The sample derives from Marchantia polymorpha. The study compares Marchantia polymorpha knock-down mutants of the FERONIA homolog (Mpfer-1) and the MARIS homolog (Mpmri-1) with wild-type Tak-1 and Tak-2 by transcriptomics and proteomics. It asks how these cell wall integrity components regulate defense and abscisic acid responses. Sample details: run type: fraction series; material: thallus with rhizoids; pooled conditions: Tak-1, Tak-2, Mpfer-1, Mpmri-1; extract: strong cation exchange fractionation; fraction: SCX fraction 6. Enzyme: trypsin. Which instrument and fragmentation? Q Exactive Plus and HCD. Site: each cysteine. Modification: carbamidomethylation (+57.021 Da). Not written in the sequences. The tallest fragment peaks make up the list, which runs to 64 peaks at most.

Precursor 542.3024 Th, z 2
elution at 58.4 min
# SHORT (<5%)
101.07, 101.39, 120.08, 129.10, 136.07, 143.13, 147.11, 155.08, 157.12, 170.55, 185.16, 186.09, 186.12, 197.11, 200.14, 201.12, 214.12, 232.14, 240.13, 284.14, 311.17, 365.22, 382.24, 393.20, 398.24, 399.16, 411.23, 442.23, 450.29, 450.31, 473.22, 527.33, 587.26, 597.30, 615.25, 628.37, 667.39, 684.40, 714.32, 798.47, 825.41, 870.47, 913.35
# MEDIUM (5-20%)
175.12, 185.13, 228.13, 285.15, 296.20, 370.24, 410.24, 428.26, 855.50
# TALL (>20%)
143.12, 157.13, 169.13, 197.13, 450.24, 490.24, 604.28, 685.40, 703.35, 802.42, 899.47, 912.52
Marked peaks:
157.13,a2
169.13,int PV-CO
175.12,y1
185.13,b2
186.12,int VN-CO
197.13,int PV
214.12,int VN
296.20,int PVV
311.17,int VNP
410.24,int PVVN
450.24,y8²⁺
473.22,y4-NH3
490.24,y4
587.26,y5-NH3
604.28,y5
703.35,y6
802.42,y7
899.47,y8
Best candidate: AIPVVNPSMR (0.99)
Elemental formula: C47H82N14O13S; Monoisotopic mass: 1082.5906 Da; Precursor mass error: -0.4 ppm; Intensity explained: 71%; Bond coverage: 6 of 9; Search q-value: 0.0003; Residues the ladder does not order: A1-I2, P7-M9